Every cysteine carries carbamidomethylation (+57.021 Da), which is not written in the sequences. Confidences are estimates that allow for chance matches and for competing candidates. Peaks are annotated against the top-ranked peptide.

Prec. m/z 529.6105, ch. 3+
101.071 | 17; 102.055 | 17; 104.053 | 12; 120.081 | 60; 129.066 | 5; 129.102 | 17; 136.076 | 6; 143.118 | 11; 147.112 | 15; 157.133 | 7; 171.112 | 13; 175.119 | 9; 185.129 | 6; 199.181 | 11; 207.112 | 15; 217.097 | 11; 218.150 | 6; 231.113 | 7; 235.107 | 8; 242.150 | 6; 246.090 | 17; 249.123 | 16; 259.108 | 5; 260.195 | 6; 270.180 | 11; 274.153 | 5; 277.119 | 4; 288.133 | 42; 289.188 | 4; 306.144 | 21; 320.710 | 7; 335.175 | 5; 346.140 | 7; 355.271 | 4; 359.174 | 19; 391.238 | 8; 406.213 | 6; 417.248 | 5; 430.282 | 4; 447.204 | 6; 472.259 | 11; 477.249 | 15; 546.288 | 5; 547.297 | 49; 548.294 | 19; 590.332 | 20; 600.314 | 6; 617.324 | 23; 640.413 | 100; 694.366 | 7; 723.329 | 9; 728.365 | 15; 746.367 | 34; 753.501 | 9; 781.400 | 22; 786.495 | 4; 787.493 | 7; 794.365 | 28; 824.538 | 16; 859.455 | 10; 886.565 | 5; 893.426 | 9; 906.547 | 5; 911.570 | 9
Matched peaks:
y1 +K: 147.112
y2 +A: 218.150
y3 +A: 289.188
y4 +Q: 417.248
y5 +E: 546.288
y6 +A: 617.324
y7 +E: 746.367
y8 +L: 859.455
b2 +MN: 246.090
b3 +I: 359.174
b4 +I: 472.259
b5 +Q: 600.314
y1-H2O: 129.102
imm Q: 101.071
imm E: 102.055
imm M: 104.053
Suggested sequence: MNIIQQLEAEQAAK [99%]
PTMs: none
Molecular formula: C67H115N19O23S
Monoisotopic mass: 1585.8134 Da
Mass error: -2.3 ppm
Share of listed intensity explained: 24%
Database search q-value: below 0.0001
Precursor neutral mass: 1585.810 Da
Looks chimeric with: FSALPLVVGR, 2+, precursor 529.82. Ions: y1 175.119, b2 235.107, b3 306.144, y6 640.413, y7 753.501, y8 824.538, y9 911.570

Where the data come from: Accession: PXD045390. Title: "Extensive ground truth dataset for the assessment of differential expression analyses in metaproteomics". The protein sample was treated with trypsin for digestion. Measured on Orbitrap Exploris 480 (HCD).